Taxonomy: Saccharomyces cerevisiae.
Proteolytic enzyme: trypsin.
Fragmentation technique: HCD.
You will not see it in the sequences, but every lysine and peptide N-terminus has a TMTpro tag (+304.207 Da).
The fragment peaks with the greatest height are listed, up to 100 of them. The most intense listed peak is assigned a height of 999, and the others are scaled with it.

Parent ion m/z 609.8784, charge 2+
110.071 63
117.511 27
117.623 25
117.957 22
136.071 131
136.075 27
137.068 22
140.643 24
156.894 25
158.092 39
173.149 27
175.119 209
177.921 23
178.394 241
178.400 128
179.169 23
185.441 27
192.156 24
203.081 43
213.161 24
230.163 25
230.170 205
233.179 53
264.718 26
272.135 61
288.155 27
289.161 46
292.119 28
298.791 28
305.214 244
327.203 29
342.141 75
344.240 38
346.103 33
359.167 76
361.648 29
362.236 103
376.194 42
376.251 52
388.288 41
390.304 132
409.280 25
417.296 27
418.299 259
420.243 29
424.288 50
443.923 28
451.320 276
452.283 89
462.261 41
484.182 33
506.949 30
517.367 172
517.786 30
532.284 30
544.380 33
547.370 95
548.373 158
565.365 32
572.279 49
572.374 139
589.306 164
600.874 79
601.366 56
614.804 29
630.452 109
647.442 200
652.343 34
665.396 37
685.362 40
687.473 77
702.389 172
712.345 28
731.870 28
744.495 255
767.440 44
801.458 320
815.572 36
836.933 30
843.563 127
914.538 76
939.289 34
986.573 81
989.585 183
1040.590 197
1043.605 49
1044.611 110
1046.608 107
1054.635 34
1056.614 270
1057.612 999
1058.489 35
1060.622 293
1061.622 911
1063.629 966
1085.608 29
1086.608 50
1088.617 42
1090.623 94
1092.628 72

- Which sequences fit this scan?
  LVIGGVSNR
Probability correct: 0.99

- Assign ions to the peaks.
  y8	801.458
b1	418.299
b5	744.495
tag ion	305.214
y1	175.119
y7	702.389
b2	517.367
y6	589.306
a1	390.304
b6	843.563
b3	630.452
precursor-18^2+	600.874
b4	687.473
y3-17	359.167
y2-17	272.135
precursor-17^2+	601.366
y6-17	572.279
y2	289.161
y3	376.194
y7-17	685.362
y1-17	158.092
a6	815.572
y5	532.284
int(VIGG)	327.203

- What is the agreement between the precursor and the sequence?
  By calculation the m/z is 609.8781, which means an error of +0.5 ppm.

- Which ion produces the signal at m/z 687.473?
  m/z 687.473 is assigned as b4, that is, the first 4 residues (LVIG), charge 1+.

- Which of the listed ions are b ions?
  b1, b2, b3, b4, b5 and b6.